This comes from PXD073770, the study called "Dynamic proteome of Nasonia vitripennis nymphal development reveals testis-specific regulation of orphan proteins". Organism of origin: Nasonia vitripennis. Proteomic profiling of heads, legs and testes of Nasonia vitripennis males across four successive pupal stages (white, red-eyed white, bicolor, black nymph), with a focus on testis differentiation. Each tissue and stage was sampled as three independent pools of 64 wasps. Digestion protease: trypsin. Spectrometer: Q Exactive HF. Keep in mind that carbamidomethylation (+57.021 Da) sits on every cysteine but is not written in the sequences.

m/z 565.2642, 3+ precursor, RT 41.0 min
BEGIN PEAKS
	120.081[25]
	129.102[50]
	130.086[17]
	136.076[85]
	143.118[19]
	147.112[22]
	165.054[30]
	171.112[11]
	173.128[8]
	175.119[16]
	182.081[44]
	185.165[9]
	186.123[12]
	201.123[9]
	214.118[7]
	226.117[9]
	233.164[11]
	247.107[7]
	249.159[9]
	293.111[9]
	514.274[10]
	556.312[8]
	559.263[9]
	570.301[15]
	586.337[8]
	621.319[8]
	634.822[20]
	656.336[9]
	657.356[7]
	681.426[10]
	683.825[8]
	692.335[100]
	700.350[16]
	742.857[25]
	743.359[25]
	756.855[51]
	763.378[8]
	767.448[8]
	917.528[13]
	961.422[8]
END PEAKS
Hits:
* RFPQVRPEEEDEY	90%
Molecular formula: C74H108N20O26; Precursor error: -2.1 ppm; Intensity explained: 48%; Backbone bonds with an ion: 4 of 12; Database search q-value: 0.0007; Neutral mass: 1692.771 Da; Residues the ladder does not order: R1-E9
Ion assignments: 692.335 = b(11)^2, 136.076 = imm. Y, 756.855 = b(12)^2, 182.081 = y(1), 120.081 = imm. F, 634.822 = b(10)^2, 570.301 = b(9)^2, 293.111 = y(2)-H2O, 559.263 = p-H2O^3, 226.117 = int PQ, 683.825 = b(11)-NH3^2